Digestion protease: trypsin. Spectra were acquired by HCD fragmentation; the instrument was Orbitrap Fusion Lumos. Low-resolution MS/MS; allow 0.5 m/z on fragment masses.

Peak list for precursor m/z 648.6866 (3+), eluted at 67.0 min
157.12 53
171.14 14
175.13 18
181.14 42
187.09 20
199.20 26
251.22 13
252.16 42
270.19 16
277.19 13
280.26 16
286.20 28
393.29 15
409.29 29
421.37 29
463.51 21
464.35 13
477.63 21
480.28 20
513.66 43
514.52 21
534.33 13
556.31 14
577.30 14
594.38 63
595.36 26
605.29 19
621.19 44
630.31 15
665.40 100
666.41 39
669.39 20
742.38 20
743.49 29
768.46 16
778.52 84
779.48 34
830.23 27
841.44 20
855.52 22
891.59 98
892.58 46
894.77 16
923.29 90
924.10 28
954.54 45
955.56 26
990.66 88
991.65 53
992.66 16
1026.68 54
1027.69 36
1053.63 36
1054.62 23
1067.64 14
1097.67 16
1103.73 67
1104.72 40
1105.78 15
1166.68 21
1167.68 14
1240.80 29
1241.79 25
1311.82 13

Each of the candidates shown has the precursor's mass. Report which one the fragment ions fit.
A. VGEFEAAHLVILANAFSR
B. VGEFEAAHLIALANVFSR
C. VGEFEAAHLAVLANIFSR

Candidate A.

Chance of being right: 0.99
Assignments: 157.12 b2, 175.13 y1, 286.20 b3, 409.29 y3, 421.37 b8^2+, 480.28 y4, 534.33 a5, 577.30 y5-NH3, 594.38 y5, 595.36 y5 13C, 621.19 y11^2+, 665.40 y6, 666.41 y6 13C, 768.46 b15^2+, 778.52 y7, 779.48 y7 13C, 830.23 y15^2+, 841.44 b8, 891.59 y8, 892.58 y8 13C, 894.77 y16^2+, 923.29 y17^2+, 954.54 b9, 955.56 b9 13C, 990.66 y9, 991.65 y9 13C, 1053.63 b10, 1054.62 b10 13C, 1103.73 y10, 1104.72 y10 13C, 1166.68 b11, 1167.68 b11 13C, 1240.80 y11, 1241.79 y11 13C, 1311.82 y12